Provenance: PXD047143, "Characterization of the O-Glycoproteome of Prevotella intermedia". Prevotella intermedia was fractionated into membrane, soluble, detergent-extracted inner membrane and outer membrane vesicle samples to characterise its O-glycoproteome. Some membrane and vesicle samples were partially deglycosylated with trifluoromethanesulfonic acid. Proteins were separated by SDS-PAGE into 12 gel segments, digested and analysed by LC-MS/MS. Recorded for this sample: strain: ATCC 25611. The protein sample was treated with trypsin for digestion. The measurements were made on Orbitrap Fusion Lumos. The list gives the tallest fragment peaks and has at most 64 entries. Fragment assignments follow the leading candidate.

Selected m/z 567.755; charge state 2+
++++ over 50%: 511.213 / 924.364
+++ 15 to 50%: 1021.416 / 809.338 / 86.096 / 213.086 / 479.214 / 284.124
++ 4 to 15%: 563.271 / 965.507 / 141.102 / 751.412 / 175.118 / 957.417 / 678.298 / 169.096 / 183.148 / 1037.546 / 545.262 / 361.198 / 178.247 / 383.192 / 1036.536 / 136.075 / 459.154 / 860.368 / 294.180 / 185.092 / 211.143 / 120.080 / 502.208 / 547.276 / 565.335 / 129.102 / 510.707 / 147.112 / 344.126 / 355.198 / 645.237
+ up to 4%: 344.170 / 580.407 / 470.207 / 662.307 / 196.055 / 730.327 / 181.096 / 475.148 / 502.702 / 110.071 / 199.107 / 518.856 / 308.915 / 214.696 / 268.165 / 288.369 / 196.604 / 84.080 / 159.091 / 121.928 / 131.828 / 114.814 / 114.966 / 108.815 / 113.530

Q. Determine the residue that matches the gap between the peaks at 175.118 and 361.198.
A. Gap 186.080: tryptophan (W), residue mass 186.079.

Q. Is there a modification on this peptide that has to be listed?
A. Yes, specifically oxidation on M4.

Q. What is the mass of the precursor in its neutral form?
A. 1133.495 Da; that is (m/z − 1.00728) times 2.

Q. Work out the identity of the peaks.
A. 175.118: y1, 361.198: y2, 547.276: y3, 662.307: y4, 809.338: y5, 924.364: y6, 1021.416: y7, 511.213: y7^2, 211.143: b2, 344.170: y2-17, 860.368: y6-64, 957.417: y7-64, 479.214: y7-64^2, 502.208: y7-18^2, 502.702: y7-17^2, 183.148: a2, 185.092: internal PD-28, 213.086: internal PD, 475.148: internal PDM(ox)D, 86.096: imm L/I, 159.091: imm W

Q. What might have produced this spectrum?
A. IPDM(ox)DWWR
Chance of being right: 98%

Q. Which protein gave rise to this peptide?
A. Uncharacterized protein (CTM58_09540, A0A2M8TWJ3), residues 344 to 351; the same sequence is also encoded elsewhere (other genes: 3).

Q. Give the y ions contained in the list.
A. y1, y2, y3, y4, y5, y6 and y7.

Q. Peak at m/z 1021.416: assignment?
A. That's y7 at m/z 1021.416, in other words the last 7 residues (PDMDWWR), charge 1+.

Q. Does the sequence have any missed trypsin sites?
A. None.